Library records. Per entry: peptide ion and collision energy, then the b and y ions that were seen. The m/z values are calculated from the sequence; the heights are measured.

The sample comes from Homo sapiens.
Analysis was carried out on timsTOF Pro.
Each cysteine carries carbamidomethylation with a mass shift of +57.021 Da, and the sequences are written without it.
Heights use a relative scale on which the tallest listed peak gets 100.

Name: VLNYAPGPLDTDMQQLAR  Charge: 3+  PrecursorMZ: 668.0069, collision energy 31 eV
MZ:327.203 rel:42.1 annotation:b3;
MZ:481.740 rel:68.3 annotation:y8²⁺;
MZ:487.299 rel:63.4 annotation:y4;
MZ:490.266 rel:47.6 annotation:b4;
MZ:561.303 rel:100.0 annotation:b5;
MZ:615.357 rel:47.6 annotation:y5;
MZ:672.832 rel:50.6 annotation:y12²⁺;
MZ:715.377 rel:31.1 annotation:b7;
MZ:721.359 rel:52.4 annotation:y13²⁺;
MZ:746.398 rel:48.2 annotation:y6;
MZ:756.877 rel:78.7 annotation:y14²⁺;
MZ:861.425 rel:59.1 annotation:y7;
MZ:925.514 rel:36.6 annotation:b9;
MZ:962.472 rel:42.1 annotation:y8;
MZ:1077.499 rel:40.2 annotation:y9;
MZ:1256.616 rel:47.6 annotation:b12;
MZ:1287.636 rel:62.8 annotation:y11

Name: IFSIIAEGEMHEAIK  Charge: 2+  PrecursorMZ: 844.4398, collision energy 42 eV
MZ:348.192 rel:29.9 annotation:b3;
MZ:460.277 rel:100.0 annotation:y4;
MZ:461.276 rel:51.0 annotation:b4;
MZ:574.360 rel:58.6 annotation:b5;
MZ:597.336 rel:48.4 annotation:y5;
MZ:728.376 rel:36.9 annotation:y6;
MZ:914.440 rel:59.2 annotation:y8;
MZ:960.504 rel:43.9 annotation:b9;
MZ:1043.483 rel:14.6 annotation:y9;
MZ:1114.520 rel:49.0 annotation:y10;
MZ:1227.604 rel:40.1 annotation:y11;
MZ:1228.603 rel:42.7 annotation:b11;
MZ:1340.688 rel:35.7 annotation:y12;
MZ:1357.646 rel:6.4 annotation:b12;
MZ:1427.720 rel:39.5 annotation:y13;
MZ:1428.683 rel:51.0 annotation:b13

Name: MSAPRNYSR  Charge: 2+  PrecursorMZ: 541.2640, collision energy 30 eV
MZ:219.080 rel:24.9 annotation:b2;
MZ:290.117 rel:28.8 annotation:b3;
MZ:657.314 rel:29.7 annotation:b6;
MZ:695.358 rel:6.0 annotation:y5;
MZ:792.411 rel:33.6 annotation:y6;
MZ:820.377 rel:16.5 annotation:b7;
MZ:863.448 rel:100.0 annotation:y7

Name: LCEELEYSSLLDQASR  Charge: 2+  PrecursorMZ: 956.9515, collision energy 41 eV
MZ:274.122 rel:100.0 annotation:b2;
MZ:461.247 rel:50.4 annotation:y4;
MZ:532.207 rel:50.4 annotation:b4;
MZ:576.274 rel:96.3 annotation:y5;
MZ:645.291 rel:89.9 annotation:b5;
MZ:774.334 rel:54.2 annotation:b6;
MZ:889.474 rel:64.2 annotation:y8;
MZ:937.397 rel:52.3 annotation:b7;
MZ:976.506 rel:74.3 annotation:y9;
MZ:1024.429 rel:56.9 annotation:b8;
MZ:1139.569 rel:89.0 annotation:y10;
MZ:1381.696 rel:38.5 annotation:y12

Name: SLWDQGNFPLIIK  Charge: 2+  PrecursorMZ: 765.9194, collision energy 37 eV
MZ:260.197 rel:100.0 annotation:y2;
MZ:373.281 rel:63.8 annotation:y3;
MZ:387.203 rel:84.0 annotation:b3;
MZ:583.418 rel:100.0 annotation:y5;
MZ:630.288 rel:34.0 annotation:b5;
MZ:730.486 rel:83.0 annotation:y6;
MZ:801.353 rel:90.4 annotation:b7;
MZ:844.529 rel:43.6 annotation:y7;
MZ:901.551 rel:54.2 annotation:y8;
MZ:948.421 rel:75.5 annotation:b8;
MZ:1029.609 rel:90.4 annotation:y9;
MZ:1144.636 rel:64.9 annotation:y10;
MZ:1330.715 rel:53.2 annotation:y11

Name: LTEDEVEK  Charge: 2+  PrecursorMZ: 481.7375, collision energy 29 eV
MZ:276.155 rel:50.8 annotation:y2;
MZ:504.266 rel:56.1 annotation:y4;
MZ:588.251 rel:94.7 annotation:b5;
MZ:619.293 rel:66.7 annotation:y5;
MZ:748.336 rel:93.2 annotation:y6;
MZ:849.384 rel:100.0 annotation:y7

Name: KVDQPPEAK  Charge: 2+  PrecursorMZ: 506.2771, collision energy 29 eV
MZ:228.171 rel:81.7 annotation:b2;
MZ:541.298 rel:63.4 annotation:y5;
MZ:669.357 rel:64.9 annotation:y6;
MZ:784.384 rel:66.4 annotation:y7;
MZ:794.404 rel:100.0 annotation:b7;
MZ:883.452 rel:37.4 annotation:y8

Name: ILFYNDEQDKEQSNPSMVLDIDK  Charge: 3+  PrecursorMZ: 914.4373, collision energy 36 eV
MZ:375.224 rel:95.9 annotation:y3;
MZ:509.268 rel:94.9 annotation:y9²⁺;
MZ:603.335 rel:79.6 annotation:y5;
MZ:702.403 rel:76.5 annotation:y6;
MZ:802.403 rel:100.0 annotation:y14²⁺;
MZ:833.444 rel:68.4 annotation:y7;
MZ:920.476 rel:33.7 annotation:y8;
MZ:1017.529 rel:84.7 annotation:y9;
MZ:1045.981 rel:88.8 annotation:y18²⁺;
MZ:1103.002 rel:67.3 annotation:y19²⁺;
MZ:1131.571 rel:56.1 annotation:y10;
MZ:1184.044 rel:82.7 annotation:b20²⁺;
MZ:1184.534 rel:39.8 annotation:y20²⁺;
MZ:1218.604 rel:26.5 annotation:y11;
MZ:1258.068 rel:96.9 annotation:y21²⁺

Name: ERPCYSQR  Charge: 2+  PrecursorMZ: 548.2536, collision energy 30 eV
MZ:390.210 rel:100.0 annotation:y3;
MZ:543.234 rel:95.6 annotation:b4;
MZ:713.304 rel:57.1 annotation:y5;
MZ:810.356 rel:87.9 annotation:y6;
MZ:921.388 rel:69.2 annotation:b7

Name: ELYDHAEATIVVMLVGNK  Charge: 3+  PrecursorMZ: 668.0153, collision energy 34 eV
MZ:318.177 rel:47.3 annotation:y3;
MZ:417.246 rel:71.2 annotation:y4;
MZ:515.727 rel:54.3 annotation:b9²⁺;
MZ:530.330 rel:58.2 annotation:y5;
MZ:572.269 rel:37.5 annotation:b10²⁺;
MZ:621.804 rel:100.0 annotation:b11²⁺;
MZ:658.283 rel:32.1 annotation:b5;
MZ:661.370 rel:70.1 annotation:y6;
MZ:729.320 rel:53.3 annotation:b6;
MZ:736.858 rel:51.1 annotation:b13²⁺;
MZ:760.439 rel:86.4 annotation:y7;
MZ:858.363 rel:69.6 annotation:b7;
MZ:859.507 rel:53.8 annotation:y8;
MZ:880.456 rel:67.9 annotation:y16²⁺;
MZ:929.400 rel:16.3 annotation:b8;
MZ:972.591 rel:31.0 annotation:y9;
MZ:1030.448 rel:21.7 annotation:b9;
MZ:1143.532 rel:28.3 annotation:b10;
MZ:1242.600 rel:29.9 annotation:b11;
MZ:1344.755 rel:28.3 annotation:y13

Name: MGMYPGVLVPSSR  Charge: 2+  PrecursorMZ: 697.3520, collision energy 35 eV
MZ:320.110 rel:39.8 annotation:b3;
MZ:446.236 rel:53.7 annotation:y4;
MZ:483.173 rel:29.6 annotation:b4;
MZ:545.304 rel:29.2 annotation:y5;
MZ:658.388 rel:20.8 annotation:y6;
MZ:757.457 rel:32.4 annotation:y7;
MZ:814.478 rel:57.4 annotation:y8;
MZ:911.531 rel:100.0 annotation:y9;
MZ:948.468 rel:20.4 annotation:b9;
MZ:1074.594 rel:40.7 annotation:y10